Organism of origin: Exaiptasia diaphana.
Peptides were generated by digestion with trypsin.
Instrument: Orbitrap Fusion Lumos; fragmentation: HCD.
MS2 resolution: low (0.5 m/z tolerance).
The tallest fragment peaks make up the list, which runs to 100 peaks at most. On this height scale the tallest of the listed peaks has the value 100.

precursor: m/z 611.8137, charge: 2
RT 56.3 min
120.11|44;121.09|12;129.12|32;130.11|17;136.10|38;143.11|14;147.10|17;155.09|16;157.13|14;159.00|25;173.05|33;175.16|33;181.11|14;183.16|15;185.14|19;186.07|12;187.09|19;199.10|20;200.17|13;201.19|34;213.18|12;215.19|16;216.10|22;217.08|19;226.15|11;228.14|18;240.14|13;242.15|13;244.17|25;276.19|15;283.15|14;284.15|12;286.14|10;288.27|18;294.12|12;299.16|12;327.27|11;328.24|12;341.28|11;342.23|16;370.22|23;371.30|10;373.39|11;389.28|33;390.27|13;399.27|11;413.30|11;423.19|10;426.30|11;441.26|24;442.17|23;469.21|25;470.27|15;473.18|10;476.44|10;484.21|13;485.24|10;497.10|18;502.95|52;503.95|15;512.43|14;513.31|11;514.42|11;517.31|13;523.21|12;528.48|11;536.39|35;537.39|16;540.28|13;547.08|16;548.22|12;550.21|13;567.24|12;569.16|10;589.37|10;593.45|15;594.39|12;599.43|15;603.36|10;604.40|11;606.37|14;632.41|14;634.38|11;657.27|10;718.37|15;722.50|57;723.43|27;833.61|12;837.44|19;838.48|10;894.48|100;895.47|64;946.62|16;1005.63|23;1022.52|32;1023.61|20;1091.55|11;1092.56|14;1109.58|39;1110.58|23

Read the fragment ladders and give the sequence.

Precursor record: m/z 611.8137 | charge 2+ | neutral mass 1221.613 Da.

Here is the y series, read from the C-terminus and starting from water plus a proton (19.018):
y1 175.16: +156.14 = R
y2 288.27: +113.11 = L/I
y3 389.28: +101.01 = T
y4 536.39: +147.11 = F
y5 722.50: +186.11 = W
y6 837.44: +114.94 = D
y7 894.48: +57.04 = G
y8 1022.52: +128.04 = K/Q
y9 1109.58: +87.06 = S
Whole peptide (MH+) minus the last y ion: 113.04 = L/I

Record: peptide LSQGDWFTLR, matched; mass 1221.614 Da, calculated. The masses do not tell L from I or K from Q, so that choice is not read from the ladders.

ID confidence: 99%
Marked peaks:
120.11: immonium F
157.13: y1-H2O
173.05: a2
175.16: y1
183.16: b2-H2O
201.19: b2
288.27: y2
389.28: y3
484.21: b5-NH3
536.39: y4
537.39: y4 isotope
722.50: y5
723.43: y5 isotope
837.44: y6
838.48: y6 isotope
894.48: y7
895.47: y7 isotope
1022.52: y8
1023.61: y8 isotope
1091.55: y9-H2O
1092.56: y9-NH3
1109.58: y9
1110.58: y9 isotope